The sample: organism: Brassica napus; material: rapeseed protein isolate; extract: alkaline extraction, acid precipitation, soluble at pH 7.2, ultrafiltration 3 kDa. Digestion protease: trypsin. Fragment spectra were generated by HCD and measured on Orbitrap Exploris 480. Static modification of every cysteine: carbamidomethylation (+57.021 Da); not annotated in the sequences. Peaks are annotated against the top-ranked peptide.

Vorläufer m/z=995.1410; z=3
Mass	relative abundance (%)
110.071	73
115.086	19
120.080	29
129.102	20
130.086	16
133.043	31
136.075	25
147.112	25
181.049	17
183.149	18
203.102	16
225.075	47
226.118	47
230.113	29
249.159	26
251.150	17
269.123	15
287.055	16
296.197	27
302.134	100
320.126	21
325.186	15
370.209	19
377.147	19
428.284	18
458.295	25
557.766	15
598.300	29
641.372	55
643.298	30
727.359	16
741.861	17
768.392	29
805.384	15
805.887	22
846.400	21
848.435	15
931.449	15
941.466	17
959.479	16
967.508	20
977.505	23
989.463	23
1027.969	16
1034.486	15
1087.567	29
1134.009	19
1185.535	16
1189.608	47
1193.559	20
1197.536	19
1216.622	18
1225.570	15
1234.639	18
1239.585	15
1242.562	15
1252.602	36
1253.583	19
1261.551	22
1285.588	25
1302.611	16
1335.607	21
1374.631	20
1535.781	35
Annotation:
mz,ion
110.071,H immonium
120.080,F immonium
269.123,b3+
325.186,internal NPI
370.209,y3+
557.766,b10++
598.300,y5+
643.298,b12++
805.384,b15++
805.887,b15++ M+1
989.463,parent-NH3+++
1034.486,b19++
1193.559,b22++
1261.551,y11+
1285.588,b12+
1374.631,y12+
Possible sequences:
1. GNPIHLTDEHGNPVQLTDEFGNPMHIT, good
Modifications: none | Formula: C129H195N37O43S | Intensity explained: 25% | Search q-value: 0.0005 | Precursor neutral mass: 2982.401 Da | Specificity: one end was not made by the enzyme